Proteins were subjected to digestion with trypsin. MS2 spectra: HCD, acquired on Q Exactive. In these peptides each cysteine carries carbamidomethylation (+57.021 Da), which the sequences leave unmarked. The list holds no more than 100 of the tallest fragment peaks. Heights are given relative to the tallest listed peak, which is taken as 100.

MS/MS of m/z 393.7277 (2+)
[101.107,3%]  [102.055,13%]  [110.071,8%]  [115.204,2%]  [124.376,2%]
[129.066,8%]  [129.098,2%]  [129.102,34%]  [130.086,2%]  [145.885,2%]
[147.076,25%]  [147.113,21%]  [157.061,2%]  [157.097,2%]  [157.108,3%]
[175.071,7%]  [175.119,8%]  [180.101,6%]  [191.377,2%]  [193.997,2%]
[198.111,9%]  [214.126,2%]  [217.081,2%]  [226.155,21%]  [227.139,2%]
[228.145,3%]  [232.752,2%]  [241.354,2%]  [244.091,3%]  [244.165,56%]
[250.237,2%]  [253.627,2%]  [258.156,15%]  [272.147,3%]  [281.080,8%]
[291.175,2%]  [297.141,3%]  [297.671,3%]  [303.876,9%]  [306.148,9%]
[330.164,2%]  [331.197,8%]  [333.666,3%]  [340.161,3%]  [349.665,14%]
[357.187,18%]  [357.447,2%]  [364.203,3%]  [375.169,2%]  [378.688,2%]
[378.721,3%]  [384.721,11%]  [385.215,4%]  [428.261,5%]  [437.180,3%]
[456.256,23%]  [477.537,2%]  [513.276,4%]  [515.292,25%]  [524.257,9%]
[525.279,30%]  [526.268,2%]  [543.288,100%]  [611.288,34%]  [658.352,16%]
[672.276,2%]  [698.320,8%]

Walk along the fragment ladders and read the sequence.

Precursor m/z 393.7277, charge 2+, neutral mass 785.441 Da.

y-ion series, C-terminus onward, starting at 19.018 (water plus a proton):
y1 147.113: +128.095 = K
y2 244.165: +97.052 = P
y3 331.197: +87.032 = S
Last y ion to MH+: 455.25 = a stretch of undetermined residues

b series, N-terminal residue first, counted from a proton (1.007):
b2 228.145: +227.138 = tentatively A + R, or L/I + N, or Q + V, order unknown
b3 357.187: +129.042 = E
b4 456.256: +99.069 = V
b5 543.288: +87.032 = S
Last b ion to whole peptide (MH+, less water): 225.15 = tentatively K + P, order unknown

These singly charged ions give only part of the sequence: <227.138>EVSPK.

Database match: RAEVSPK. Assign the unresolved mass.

- RA: calculated 227.138, observed 227.138
Peptide mass: 785.440 Da (calculated).

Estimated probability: 0.95
Assigned peaks:
147.113 y1
244.165 y2
331.197 y3
228.145 b2
357.187 b3
456.256 b4
543.288 b5
272.147 b5(2+)
129.102 y1-H2O
130.086 y1-NH3
226.155 y2-H2O
227.139 y2-NH3
340.161 b3-NH3
525.279 b5-H2O
428.261 a4
515.292 a5
384.721 parent-H2O(2+)
385.215 parent-NH3(2+)
101.107 imm K
102.055 imm E